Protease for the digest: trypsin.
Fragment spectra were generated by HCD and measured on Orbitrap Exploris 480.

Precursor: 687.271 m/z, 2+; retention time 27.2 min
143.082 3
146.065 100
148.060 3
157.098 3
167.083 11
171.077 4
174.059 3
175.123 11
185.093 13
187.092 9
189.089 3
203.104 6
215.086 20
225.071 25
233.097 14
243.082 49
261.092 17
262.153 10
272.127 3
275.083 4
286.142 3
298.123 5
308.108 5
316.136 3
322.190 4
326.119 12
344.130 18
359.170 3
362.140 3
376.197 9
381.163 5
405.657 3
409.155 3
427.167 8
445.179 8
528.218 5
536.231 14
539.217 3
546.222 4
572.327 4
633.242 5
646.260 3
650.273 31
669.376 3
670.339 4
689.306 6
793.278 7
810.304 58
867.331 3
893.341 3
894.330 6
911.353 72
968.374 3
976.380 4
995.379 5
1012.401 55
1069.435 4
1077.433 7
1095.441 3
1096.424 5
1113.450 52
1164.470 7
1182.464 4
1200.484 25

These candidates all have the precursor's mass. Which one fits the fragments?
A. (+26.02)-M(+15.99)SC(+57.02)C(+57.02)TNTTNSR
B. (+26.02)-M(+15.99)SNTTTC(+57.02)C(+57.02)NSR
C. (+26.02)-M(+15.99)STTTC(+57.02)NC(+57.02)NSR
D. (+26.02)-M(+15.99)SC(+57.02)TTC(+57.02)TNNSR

The answer is (+26.02)-M(+15.99)STTTC(+57.02)NC(+57.02)NSR, option C.

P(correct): 0.90
Annotation: y_1 = 175.123, y_2 = 262.153, y_3 = 376.197, y_4 = 536.231, y_5 = 650.273, y_6 = 810.304, y_6 2+ = 405.657, y_7 = 911.353, y_8 = 1012.401, y_9 = 1113.450, y_10 = 1200.484, b_1 = 174.059, b_2 = 261.092, b_3 = 362.140, y_3-NH3 = 359.170, y_5-NH3 = 633.242, y_6-NH3 = 793.278, y_7-H2O = 893.341, y_7-NH3 = 894.330, y_8-NH3 = 995.379, y_9-H2O = 1095.441, y_9-NH3 = 1096.424, y_10-H2O = 1182.464, b_2-H2O = 243.082, b_3-H2O = 344.130, b_4-H2O = 445.179, b_5-H2O = 546.222, a_1 = 146.065, a_2 = 233.097, ST-H2O internal = 171.077, TT-H2O internal = 185.093, ST internal = 189.089, TT internal = 203.104, C(+57.02)N internal = 275.083